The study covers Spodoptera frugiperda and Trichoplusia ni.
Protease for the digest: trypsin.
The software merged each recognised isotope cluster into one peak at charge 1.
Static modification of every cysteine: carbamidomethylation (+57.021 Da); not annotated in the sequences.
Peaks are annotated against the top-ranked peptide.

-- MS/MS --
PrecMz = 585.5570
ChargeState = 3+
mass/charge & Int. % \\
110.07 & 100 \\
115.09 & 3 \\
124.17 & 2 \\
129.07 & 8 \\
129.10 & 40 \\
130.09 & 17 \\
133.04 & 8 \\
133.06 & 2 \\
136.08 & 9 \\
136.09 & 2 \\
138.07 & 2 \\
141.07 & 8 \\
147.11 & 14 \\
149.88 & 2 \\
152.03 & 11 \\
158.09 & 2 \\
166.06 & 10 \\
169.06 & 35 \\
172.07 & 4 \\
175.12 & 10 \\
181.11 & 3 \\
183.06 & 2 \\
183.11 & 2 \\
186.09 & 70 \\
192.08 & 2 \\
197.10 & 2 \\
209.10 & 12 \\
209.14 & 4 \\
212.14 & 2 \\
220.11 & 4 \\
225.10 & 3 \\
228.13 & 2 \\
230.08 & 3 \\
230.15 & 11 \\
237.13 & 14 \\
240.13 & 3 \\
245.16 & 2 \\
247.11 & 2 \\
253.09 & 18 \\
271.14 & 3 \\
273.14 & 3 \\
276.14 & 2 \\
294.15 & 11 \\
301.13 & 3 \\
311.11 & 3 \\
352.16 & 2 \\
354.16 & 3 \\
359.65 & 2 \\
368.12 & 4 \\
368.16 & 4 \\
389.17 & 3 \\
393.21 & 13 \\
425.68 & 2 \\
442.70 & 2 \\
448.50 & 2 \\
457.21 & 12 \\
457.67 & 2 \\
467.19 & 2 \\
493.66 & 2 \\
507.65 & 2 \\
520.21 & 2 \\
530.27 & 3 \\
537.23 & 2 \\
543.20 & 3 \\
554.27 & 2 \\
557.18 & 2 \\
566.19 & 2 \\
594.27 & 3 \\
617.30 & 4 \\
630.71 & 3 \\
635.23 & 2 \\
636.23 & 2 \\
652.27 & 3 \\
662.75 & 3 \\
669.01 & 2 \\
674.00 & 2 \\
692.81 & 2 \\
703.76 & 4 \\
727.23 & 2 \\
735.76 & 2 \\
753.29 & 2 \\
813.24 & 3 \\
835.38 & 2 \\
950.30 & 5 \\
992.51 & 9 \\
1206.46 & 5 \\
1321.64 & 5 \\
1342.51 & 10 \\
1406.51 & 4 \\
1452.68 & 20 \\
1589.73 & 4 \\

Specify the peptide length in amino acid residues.
Residue count: 14.

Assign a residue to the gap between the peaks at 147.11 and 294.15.
Subtraction gives 147.04, which matches the residue mass of methionine (M) with oxidation (147.04).

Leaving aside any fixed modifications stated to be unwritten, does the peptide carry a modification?
Yes, as follows: oxidation on M7 and oxidation on M13.

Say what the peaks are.
mz,ion
147.11,y1
294.15,y2
457.21,y3
594.27,y4
735.76,y11++
186.09,b2
652.27,b6
457.67,b8++
129.10,y1-H2O
130.09,y1-NH3
230.15,y2-CH4SO
276.14,y2-H2O
393.21,y3-CH4SO
530.27,y4-CH4SO
617.30,y5-CH4SO
543.20,y8-H2O++
1406.51,y11-CH4SO
703.76,y11-CH4SO++
169.06,b2-NH3
158.09,a2
197.10,int(SH-CO)
209.14,int(VH-CO)
225.10,int(SH)
228.13,int(QV)
237.13,int(VH)
253.09,int(HD)
273.14,int(HY-CO)
301.13,int(HY)
311.11,int(YM[Oxidation])
352.16,int(VHD)
368.12,int(HDD)
110.07,H immonium
133.04,C(cam) immonium
136.08,Y immonium

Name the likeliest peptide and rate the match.
GQVHDDM[Oxidation]DCSHYM[Oxidation]K (0.99)

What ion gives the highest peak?
m/z 110.07 is assigned as H immonium, that is, the immonium ion of histidine.